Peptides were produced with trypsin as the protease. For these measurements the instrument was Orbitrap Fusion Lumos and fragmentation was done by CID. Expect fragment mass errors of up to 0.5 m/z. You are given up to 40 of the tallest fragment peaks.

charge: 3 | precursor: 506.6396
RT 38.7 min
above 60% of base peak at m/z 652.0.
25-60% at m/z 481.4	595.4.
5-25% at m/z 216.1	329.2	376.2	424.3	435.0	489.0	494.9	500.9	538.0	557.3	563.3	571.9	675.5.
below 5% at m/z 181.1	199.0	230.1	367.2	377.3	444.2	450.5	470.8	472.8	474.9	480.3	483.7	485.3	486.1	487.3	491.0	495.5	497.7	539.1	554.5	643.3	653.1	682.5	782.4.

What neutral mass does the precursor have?
1516.897 Da, from (m/z − 1.00728) × 3.

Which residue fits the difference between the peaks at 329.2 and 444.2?
Gap: 115.0 | Match: aspartate (D) | Residue mass: 115.0

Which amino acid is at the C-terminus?
Lysine (K).

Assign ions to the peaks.
y1 = 376.2 | y2++ = 367.2 | y3++ = 424.3 | y4++ = 481.4 | y5++ = 538.0 | y6++ = 595.4 | y7++ = 652.0 | b2 = 216.1 | b3 = 329.2 | b4 = 444.2 | b5 = 557.3 | b8++ = 571.9 | b2-NH3 = 199.0 | b8-NH3++ or b8-H2O++ = 563.3 | precursor-H2O+++ = 500.9 | y1 13C = 377.3

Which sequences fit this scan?
1. SQLDINNK(tmt)K(tmt) - confident, 99%

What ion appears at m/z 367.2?
Identity of m/z 367.2: y2++ - the last 2 residues (KK), charge 2+.